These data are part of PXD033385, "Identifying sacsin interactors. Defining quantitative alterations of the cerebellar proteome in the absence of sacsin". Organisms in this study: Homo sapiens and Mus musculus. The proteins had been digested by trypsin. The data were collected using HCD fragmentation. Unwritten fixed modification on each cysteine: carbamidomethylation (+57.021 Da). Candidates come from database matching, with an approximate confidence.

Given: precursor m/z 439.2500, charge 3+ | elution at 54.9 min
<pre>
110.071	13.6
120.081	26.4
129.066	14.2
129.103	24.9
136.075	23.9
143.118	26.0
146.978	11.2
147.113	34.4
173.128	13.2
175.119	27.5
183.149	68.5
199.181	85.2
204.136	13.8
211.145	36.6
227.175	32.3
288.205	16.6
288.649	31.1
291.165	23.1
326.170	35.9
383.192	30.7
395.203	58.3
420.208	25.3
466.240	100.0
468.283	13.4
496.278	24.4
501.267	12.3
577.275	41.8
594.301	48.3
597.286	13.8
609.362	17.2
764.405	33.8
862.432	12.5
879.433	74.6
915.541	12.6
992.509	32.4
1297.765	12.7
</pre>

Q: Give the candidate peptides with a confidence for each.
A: ILPLDGLQAGYR
Probability: 0.99

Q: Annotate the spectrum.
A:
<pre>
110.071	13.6 [n/a]
120.081	26.4 [n/a]
129.066	14.2 [int. AG]
129.103	24.9 [n/a]
136.075	23.9 [imm(Y)]
143.118	26.0 [n/a]
146.978	11.2 [n/a]
147.113	34.4 [n/a]
173.128	13.2 [n/a]
175.119	27.5 [y1]
183.149	68.5 [int. LP-CO]
199.181	85.2 [a2]
204.136	13.8 [n/a]
211.145	36.6 [int. LP]
227.175	32.3 [b2]
288.205	16.6 [n/a]
288.649	31.1 [n/a]
291.165	23.1 [n/a]
326.170	35.9 [int. PLD]
383.192	30.7 [int. PLDG]
395.203	58.3 [y3]
420.208	25.3 [n/a]
466.240	100.0 [y4]
468.283	13.4 [n/a]
496.278	24.4 [int. PLDGL]
501.267	12.3 [n/a]
577.275	41.8 [y5-NH3]
594.301	48.3 [y5]
597.286	13.8 [n/a]
609.362	17.2 [b6]
764.405	33.8 [y7]
862.432	12.5 [n/a]
879.433	74.6 [y8]
915.541	12.6 [n/a]
992.509	32.4 [y9]
1297.765	12.7 [n/a]
</pre>

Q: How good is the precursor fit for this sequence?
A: The calculated value is m/z 439.2505, and the resulting error is -1.1 ppm.